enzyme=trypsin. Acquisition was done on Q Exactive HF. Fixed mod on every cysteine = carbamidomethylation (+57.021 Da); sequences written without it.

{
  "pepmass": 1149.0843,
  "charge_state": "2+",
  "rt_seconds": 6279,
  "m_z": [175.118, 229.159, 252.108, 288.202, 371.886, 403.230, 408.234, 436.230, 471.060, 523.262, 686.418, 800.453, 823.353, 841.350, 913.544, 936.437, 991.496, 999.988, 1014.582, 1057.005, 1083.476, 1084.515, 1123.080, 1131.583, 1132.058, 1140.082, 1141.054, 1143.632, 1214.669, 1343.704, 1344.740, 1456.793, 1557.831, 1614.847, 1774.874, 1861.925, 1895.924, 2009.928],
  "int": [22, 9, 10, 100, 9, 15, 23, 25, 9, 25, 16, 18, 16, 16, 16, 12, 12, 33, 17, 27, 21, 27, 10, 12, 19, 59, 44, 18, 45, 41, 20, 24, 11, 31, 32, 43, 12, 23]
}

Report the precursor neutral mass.
Neutral mass: 2296.154 Da; formula: (m/z − 1.00728) × 2.

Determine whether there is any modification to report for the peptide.
No, there is none to report.

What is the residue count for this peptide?
Residues: 21.

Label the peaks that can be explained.
y1 at 175.118 | NH internal at 252.108 | y2 at 288.202 | y3 at 403.230 | a4 at 408.234 | b4 at 436.230 | b5 at 523.262 | y6 at 686.418 | y7 at 800.453 | b8-H2O at 823.353 | b8 at 841.350 | y8 at 913.544 | b9-H2O at 936.437 | y18-NH3^2 at 991.496 | y18^2 at 999.988 | y9 at 1014.582 | y19^2 at 1057.005 | b10 at 1083.476 | precursor-H2O^2 at 1140.082 | y10 at 1143.632 | y11 at 1214.669 | y12 at 1343.704 | y13 at 1456.793 | y14 at 1557.831 | y15 at 1614.847 | y16 at 1774.874 | y17 at 1861.925 | b19 at 2009.928

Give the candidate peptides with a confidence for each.
1) LANHSCGTIEAETINGLIDLR, near certain

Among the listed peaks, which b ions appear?
b4, b5, b8, b10 and b19.

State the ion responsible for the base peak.
The ion y2 accounts for m/z 288.202: the last 2 residues (LR), charge 1+.